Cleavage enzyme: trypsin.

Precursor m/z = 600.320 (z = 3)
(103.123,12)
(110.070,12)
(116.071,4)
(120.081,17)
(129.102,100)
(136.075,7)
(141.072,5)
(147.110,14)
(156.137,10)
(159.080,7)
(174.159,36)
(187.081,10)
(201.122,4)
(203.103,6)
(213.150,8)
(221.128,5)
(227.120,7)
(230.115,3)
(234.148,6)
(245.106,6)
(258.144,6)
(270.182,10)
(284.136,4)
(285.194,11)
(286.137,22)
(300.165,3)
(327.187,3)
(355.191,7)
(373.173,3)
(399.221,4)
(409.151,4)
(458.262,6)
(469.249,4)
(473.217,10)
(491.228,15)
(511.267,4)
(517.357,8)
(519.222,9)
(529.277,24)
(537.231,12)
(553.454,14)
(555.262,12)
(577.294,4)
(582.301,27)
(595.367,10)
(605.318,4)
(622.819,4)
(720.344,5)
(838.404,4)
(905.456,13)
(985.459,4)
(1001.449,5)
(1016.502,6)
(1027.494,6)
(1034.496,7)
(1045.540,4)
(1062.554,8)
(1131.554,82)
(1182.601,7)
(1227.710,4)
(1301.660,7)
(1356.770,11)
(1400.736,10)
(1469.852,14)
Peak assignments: 234.148 -> y2 +SK | 605.318 -> y5 +EEL | 720.344 -> y6 +D | 905.456 -> y8 +GK | 1034.496 -> y9 +E | 1131.554 -> y10 +P | 622.819 -> y11²⁺ +L | 1301.660 -> y12 +G | 1400.736 -> y13 +V | 286.137 -> b3 +ADV | 399.221 -> b4 +I | 129.102 -> y1-H2O | 458.262 -> y4-H2O | 1016.502 -> y9-H2O | 258.144 -> a3 | 270.182 -> IVG internal | 373.173 -> KDE internal
Rank 1: ADVIVGLPEGKDEELSK
Confidence: secure
Other contenders: -
Formula: C78H131N19O29
Theoretical neutral mass: 1797.9360 Da
Share of listed intensity explained: 41%
Bonds covered: 10 of 16
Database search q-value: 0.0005
Measured neutral mass: 1797.938 Da
Residues whose order the peaks leave open: A1-V3, G10-K11, E13-L15, S16-K17